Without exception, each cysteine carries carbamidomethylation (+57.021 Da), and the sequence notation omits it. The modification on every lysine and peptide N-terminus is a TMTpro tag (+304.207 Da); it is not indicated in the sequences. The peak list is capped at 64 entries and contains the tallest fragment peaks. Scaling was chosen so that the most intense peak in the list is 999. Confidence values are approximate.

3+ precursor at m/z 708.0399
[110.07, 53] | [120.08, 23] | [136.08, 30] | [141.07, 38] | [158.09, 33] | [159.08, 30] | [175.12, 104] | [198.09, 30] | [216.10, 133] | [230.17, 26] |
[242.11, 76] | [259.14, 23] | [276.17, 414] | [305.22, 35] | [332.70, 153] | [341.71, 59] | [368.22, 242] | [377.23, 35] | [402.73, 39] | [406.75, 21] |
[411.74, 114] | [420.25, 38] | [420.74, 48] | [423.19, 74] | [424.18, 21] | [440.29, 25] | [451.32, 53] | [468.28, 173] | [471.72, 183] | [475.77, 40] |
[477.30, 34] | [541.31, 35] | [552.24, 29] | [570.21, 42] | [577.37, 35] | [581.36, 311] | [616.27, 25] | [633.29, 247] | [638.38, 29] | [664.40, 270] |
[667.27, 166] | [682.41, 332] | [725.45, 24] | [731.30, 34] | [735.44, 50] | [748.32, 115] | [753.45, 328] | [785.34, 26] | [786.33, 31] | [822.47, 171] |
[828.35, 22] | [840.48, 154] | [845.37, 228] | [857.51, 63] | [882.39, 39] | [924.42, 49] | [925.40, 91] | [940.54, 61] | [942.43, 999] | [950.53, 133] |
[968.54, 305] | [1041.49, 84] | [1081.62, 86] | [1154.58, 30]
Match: YLTASQLVPPDNQDTR [99%]
Modifications: only the fixed ones
Molecular formula: C86[13C]7H149N23[15N]2O31
Theoretical neutral mass: 2121.1027 Da
Cleavages seen: 13 of 15
Protein: Phosphatidylinositol 4-kinase alpha (PI4KA, P42356)
Residues: 1420-1435
Residues whose order the peaks leave open: N12-D14
Ions assigned:
* 175.12 = y1
* 276.17 = y2
* 633.29 = y5
* 748.32 = y6
* 845.37 = y7
* 423.19 = y7++
* 942.43 = y8
* 471.72 = y8++
* 1041.49 = y9
* 1154.58 = y10
* 468.28 = b1
* 581.36 = b2
* 682.41 = b3
* 753.45 = b4
* 840.48 = b5
* 968.54 = b6
* 1081.62 = b7
* 158.09 = y1-NH3
* 259.14 = y2-NH3
* 616.27 = y5-NH3
* 731.30 = y6-NH3
* 828.35 = y7-NH3
* 924.42 = y8-H2O
* 925.40 = y8-NH3
* 664.40 = b3-H2O
* 735.44 = b4-H2O
* 822.47 = b5-H2O
* 950.53 = b6-H2O
* 440.29 = a1
* 725.45 = a4
* 940.54 = a6
* 141.07 = internal AS-H2O
* 159.08 = internal AS
* 198.09 = internal SQ-H2O
* 216.10 = internal SQ
* 424.18 = internal PPDN
* 552.24 = internal PPDNQ
* 570.21 = internal PDNQD
* 667.27 = internal PPDNQD
* 136.08 = immonium Y
* 305.22 = whole tag

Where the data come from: Taxon: Homo sapiens. Recorded for this sample: material: cells. Proteolytic enzyme: trypsin. Fragmented by HCD.